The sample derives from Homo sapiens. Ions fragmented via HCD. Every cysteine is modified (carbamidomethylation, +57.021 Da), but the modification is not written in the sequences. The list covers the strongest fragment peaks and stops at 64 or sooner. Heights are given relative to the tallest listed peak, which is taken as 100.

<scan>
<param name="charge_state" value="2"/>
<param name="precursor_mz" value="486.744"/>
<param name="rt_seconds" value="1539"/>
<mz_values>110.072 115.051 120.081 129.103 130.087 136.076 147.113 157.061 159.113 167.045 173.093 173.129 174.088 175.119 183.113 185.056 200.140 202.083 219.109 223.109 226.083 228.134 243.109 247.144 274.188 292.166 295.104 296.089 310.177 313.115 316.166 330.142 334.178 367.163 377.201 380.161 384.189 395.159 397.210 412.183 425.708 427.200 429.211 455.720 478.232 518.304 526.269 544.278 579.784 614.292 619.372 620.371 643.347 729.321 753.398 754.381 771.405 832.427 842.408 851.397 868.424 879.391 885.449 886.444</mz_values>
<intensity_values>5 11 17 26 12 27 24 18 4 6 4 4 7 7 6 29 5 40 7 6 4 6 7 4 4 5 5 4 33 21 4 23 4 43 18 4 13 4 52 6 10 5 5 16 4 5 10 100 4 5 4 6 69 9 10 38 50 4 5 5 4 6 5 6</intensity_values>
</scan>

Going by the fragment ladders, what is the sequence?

The neutral mass of the precursor (m/z 486.744, 2+) is 971.473 Da.

Start at 19.018 (water plus a proton) and follow the y series from the C-terminus:
y1 147.113: +128.095 = K
y2 310.177: +163.064 = Y
y3 397.210: +87.033 = S
y4 544.278: +147.068 = F
y5 643.347: +99.069 = V
y6 771.405: +128.058 = Q
y7 885.449: +114.044 = N
Last y ion to MH+: 87.03 = S

With a proton (1.007) as the starting point, the b ladder from the N-terminus reads:
b2 202.083: +201.076 = maybe N + S; order not shown
b3 330.142: +128.059 = Q
b4 429.211: +99.069 = V

The spectrum is assigned to SNQVFSYK, calculated mass 971.471 Da.

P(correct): 99%
Labelled peaks: 120.081 (immonium F); 129.103 (y1-18); 130.087 (y1-17); 136.076 (immonium Y); 147.113 (y1); 174.088 (a2); 185.056 (b2-17); 200.140 (int QV-28); 202.083 (b2); 228.134 (int QV); 243.109 (int NQ); 247.144 (int VF); 292.166 (y2-18); 310.177 (y2); 313.115 (b3-17); 316.166 (int VFS-18); 330.142 (b3); 334.178 (int VFS); 377.201 (y6-18^2+); 397.210 (y3); 412.183 (b4-17); 429.211 (b4); 478.232 (p-17^2+); 526.269 (y4-18); 544.278 (y4); 643.347 (y5); 753.398 (y6-18); 754.381 (y6-17); 771.405 (y6); 868.424 (y7-17); 885.449 (y7)